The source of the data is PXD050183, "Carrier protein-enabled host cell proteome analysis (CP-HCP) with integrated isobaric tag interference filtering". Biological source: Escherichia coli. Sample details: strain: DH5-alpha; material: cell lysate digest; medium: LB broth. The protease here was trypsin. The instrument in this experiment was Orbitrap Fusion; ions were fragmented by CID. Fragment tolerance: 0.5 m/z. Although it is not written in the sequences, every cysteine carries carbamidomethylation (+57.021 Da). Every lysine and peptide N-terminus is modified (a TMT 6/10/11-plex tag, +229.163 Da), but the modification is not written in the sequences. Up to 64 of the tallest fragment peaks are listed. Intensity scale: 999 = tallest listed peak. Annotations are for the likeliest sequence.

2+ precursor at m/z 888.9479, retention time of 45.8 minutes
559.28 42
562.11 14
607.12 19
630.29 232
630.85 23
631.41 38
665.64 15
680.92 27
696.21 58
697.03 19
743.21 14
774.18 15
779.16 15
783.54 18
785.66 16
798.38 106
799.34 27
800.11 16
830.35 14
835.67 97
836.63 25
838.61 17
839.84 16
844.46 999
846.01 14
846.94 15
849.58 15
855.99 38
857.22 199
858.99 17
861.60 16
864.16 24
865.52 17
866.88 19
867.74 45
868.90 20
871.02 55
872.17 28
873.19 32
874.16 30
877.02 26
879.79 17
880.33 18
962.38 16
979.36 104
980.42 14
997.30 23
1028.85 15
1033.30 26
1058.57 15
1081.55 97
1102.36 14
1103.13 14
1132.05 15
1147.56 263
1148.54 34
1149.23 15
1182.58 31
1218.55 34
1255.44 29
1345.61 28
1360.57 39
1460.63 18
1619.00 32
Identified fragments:
559.28 b3
630.29 b4
696.21 y6
697.03 y6 isotope
798.38 b6
799.34 b6 isotope
979.36 y8
980.42 y8 isotope
1081.55 b8
1147.56 y10
1148.54 y10 isotope
1182.58 b9
1218.55 y11
1345.61 b10
Likeliest peptide: NNTAPAPWTYDNIA
Probability correct: 99%
Mods: only the fixed ones | Calculated mass: 1775.8682 Da | Explained intensity: 32% | Cleavages seen: 6 of 13 | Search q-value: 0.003 | Species: Escherichia coli | Peptide ends: one end was not made by the enzyme | Stretches of unproven order: N1-T3, P5-A6, P7-W8, D11-A14